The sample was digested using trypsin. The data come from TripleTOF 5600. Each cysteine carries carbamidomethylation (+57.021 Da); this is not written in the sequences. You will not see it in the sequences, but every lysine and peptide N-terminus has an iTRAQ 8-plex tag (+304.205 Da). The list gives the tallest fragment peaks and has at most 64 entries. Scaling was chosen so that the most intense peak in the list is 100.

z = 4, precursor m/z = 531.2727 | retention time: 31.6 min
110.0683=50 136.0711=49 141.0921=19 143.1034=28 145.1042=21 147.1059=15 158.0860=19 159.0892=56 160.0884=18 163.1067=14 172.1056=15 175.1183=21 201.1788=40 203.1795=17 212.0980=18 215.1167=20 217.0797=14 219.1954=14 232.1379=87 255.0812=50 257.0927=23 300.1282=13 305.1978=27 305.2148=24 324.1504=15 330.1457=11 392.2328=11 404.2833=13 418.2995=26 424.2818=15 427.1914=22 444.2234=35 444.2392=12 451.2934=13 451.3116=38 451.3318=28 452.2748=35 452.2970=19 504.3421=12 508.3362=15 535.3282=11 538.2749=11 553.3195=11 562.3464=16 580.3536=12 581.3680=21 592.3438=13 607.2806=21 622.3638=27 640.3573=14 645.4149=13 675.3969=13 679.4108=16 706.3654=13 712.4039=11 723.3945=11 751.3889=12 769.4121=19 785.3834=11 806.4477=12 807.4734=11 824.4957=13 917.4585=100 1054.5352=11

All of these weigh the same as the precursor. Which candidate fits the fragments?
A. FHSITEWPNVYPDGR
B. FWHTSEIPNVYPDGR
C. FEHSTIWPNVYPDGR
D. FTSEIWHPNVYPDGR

D, i.e. FTSEIWHPNVYPDGR.

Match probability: 0.99
Assigned peaks: 159.0892 = Imm-W; 175.1183 = y1+; 215.1167 = y2-NH3+; 232.1379 = y2+; 330.1457 = y3-NH3+; 424.2818 = a1+; 427.1914 = y4-NH3+; 444.2234 = y4+; 452.2748 = b1+; 535.3282 = b2-H2O+; 553.3195 = b2+; 607.2806 = y5+; 640.3573 = b3+; 706.3654 = y6+; 751.3889 = b4-H2O+; 769.4121 = b4+; 785.3834 = y13++; 917.4585 = y8+